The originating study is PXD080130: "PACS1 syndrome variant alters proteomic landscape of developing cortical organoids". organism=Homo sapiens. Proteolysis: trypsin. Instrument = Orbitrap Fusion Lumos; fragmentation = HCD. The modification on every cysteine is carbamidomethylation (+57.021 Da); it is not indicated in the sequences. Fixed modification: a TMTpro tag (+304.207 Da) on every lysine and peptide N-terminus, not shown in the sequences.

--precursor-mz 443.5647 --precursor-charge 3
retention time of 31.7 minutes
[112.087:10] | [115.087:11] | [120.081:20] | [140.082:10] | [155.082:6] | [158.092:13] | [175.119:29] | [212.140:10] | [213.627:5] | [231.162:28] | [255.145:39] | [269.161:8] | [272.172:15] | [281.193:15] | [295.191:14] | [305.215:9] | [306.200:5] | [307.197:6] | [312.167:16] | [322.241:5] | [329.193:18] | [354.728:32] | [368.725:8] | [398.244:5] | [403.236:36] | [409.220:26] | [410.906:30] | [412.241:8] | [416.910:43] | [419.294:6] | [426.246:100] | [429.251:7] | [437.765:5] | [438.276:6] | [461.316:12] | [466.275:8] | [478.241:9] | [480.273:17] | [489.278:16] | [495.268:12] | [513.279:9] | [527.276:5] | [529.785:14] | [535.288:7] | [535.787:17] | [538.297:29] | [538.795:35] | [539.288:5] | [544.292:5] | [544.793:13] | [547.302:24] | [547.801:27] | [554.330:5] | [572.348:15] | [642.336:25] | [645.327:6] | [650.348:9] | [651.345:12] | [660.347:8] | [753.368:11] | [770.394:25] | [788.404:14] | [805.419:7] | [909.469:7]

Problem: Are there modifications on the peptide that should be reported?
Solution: Yes. To report: phosphorylation on S4.

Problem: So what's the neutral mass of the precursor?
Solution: Neutral mass = 3 × (m/z − 1.00728) = 1327.672 Da.

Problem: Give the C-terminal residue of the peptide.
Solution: R, that is, arginine.

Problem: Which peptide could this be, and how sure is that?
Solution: RQFS(+79.97)PGPR (very high)

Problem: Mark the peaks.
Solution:
m/z 175.119: y1
m/z 272.172: y2
m/z 329.193: y3
m/z 426.246: y4
m/z 213.627: y4 2+
m/z 461.316: b1
m/z 231.162: b1 2+
m/z 295.191: b2 2+
m/z 368.725: b3 2+
m/z 158.092: y1-NH3
m/z 255.145: y2-NH3
m/z 312.167: y3-NH3
m/z 409.220: y4-NH3
m/z 495.268: y5-H3PO4
m/z 642.336: y6-H3PO4
m/z 770.394: y7-H3PO4
m/z 572.348: b2-NH3
m/z 403.236: b4-H3PO4 2+
m/z 480.273: b6-H3PO4 2+
m/z 410.906: precursor-H3PO4 3+
m/z 155.082: internal-PG
m/z 112.087: imm R-NH3
m/z 120.081: imm F
m/z 305.215: tag ion

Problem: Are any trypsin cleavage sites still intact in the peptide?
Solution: Count: 1. Location: after R1.